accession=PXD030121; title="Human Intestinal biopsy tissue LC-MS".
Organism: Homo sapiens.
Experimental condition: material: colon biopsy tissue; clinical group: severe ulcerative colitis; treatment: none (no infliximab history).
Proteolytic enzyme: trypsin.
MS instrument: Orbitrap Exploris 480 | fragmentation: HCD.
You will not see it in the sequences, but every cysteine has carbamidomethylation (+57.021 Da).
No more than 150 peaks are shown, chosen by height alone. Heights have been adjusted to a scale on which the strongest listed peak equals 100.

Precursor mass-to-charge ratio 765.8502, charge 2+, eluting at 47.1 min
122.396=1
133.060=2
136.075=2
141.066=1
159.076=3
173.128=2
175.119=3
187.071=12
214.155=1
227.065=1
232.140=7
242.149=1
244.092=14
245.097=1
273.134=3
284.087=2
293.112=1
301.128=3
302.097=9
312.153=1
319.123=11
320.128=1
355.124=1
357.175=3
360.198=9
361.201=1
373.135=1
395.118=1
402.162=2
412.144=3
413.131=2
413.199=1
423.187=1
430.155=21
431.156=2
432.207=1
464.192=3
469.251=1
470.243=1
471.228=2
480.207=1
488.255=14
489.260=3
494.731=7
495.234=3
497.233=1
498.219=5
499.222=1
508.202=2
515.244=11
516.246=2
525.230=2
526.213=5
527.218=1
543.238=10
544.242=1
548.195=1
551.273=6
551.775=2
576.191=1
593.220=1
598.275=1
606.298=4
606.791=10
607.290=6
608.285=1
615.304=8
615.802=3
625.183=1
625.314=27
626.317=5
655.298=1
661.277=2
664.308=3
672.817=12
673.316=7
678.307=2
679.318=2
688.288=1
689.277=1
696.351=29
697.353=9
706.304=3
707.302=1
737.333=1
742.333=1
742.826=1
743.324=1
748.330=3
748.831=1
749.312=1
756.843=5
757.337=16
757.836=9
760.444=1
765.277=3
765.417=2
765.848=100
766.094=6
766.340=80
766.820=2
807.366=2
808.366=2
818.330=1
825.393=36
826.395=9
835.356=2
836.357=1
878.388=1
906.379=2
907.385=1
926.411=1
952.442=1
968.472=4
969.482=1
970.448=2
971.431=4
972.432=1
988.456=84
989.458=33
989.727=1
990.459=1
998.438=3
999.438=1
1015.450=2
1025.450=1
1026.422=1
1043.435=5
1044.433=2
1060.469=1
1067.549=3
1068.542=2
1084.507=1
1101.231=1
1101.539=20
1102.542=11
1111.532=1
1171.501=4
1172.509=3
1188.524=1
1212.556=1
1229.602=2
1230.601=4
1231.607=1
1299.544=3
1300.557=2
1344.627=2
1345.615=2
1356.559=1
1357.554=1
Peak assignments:
immonium Y 136.075
a2 159.076
y1 175.119
b2 187.071
internal QI-CO 214.155
y2 232.140
internal QI 242.149
internal DQ 244.092
internal DQ iso1 245.097
b3-H2O 284.087
internal YE 293.112
b3 302.097
internal EDQ-H2O 355.124
internal DQI 357.175
y3 360.198
y3 iso1 361.201
internal EDQ 373.135
a4 402.162
b4-H2O 412.144
b4-NH3 413.131
y7^2 413.199
b4 430.155
b4 iso1 431.156
y4-H2O 470.243
y4-NH3 471.228
y4 488.255
y4 iso1 489.260
y8^2 494.731
y8^2 iso1 495.234
a5 515.244
a5 iso1 516.246
b5-H2O 525.230
b5-NH3 526.213
b5-NH3 iso1 527.218
b5 543.238
b5 iso1 544.242
y9^2 551.273
y9^2 iso1 551.775
y10-H2O^2 606.298
y10-NH3^2 606.791
y10-NH3^2 iso1 607.290
y5-NH3 608.285
y10^2 615.304
y10^2 iso1 615.802
y5 625.314
y5 iso1 626.317
y11-NH3^2 664.308
y11^2 672.817
y11^2 iso1 673.316
a6 678.307
b6-H2O 688.288
b6-NH3 689.277
y6 696.351
y6 iso1 697.353
b6 706.304
b6 iso1 707.302
y12^2 737.333
prec-H2O^2 756.843
prec-NH3^2 757.337
prec-NH3^2 iso1 757.836
prec^2 765.848
y7 825.393
y7 iso1 826.395
a8 878.388
b8 906.379
b8 iso1 907.385
y8-H2O 970.448
y8-NH3 971.431
y8-NH3 iso1 972.432
y8 988.456
y8 iso1 989.458
y8 iso2 990.459
a9 1015.450
b9-NH3 1026.422
b9 1043.435
b9 iso1 1044.433
y9-NH3 1084.507
y9 1101.539
y9 iso1 1102.542
b10 1171.501
b10 iso1 1172.509
y10 1229.602
b11 1299.544
b11 iso1 1300.557
y11 1344.627
Interpretation: GEDQIYEAHQQGR
Est. probability: 0.99
Chemical formula: C63H95N21O24; Intensity explained: 77%; Protein match: Marginal zone B- and B1-cell-specific protein (MZB1, Q8WU39); Residues: 151-163; Protein's organism: Homo sapiens; Neutral mass: 1529.686 Da; Specificity: one end was not made by the enzyme; Order not shown by the fragments: none